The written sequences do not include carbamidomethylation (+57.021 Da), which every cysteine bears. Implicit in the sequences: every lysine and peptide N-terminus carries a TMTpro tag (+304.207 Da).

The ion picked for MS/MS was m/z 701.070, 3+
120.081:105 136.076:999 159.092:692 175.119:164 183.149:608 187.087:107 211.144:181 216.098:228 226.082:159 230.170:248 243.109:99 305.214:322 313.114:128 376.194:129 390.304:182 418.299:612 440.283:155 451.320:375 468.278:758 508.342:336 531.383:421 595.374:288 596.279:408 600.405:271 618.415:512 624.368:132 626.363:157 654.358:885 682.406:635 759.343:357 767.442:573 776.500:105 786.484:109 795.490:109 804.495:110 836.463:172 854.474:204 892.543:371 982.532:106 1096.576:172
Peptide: YWLSQNLPISSGK
Confidence: 0.99
Next best: nothing close
Formula: C85[13C]14H155N19[15N]4O26; Calculated mass: 2100.1865 Da; Bonds covered: 12 of 12; Protein's organism: Rattus norvegicus; Neutral mass: 2100.188 Da; Residues whose order the peaks leave open: none
Identified fragments: 136.076 -> imm(Y), 654.358 -> b(2), 468.278 -> b(1), 159.092 -> imm(W), 682.406 -> y(4), 183.149 -> internal LP-CO, 767.442 -> b(3), 451.320 -> y(1), 892.543 -> y(6), 508.342 -> y(2), 305.214 -> tag ion, 595.374 -> y(3), 216.098 -> internal SQ, 854.474 -> b(4), 211.144 -> internal LP, 1096.576 -> b(6), 836.463 -> b(4)-H2O, 626.363 -> a(2), 440.283 -> a(1), 624.368 -> y(9)²⁺, 795.490 -> y(5), 982.532 -> b(5), 243.109 -> internal QN

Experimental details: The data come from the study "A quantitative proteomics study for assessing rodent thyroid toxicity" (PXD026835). Derived from Rattus norvegicus. Sample conditions: strain: Wistar (RjHan:WI), male; material: liver; fraction: 1. Proteolysis was carried out with trypsin. Spectra were recorded on Q Exactive HF using HCD fragmentation.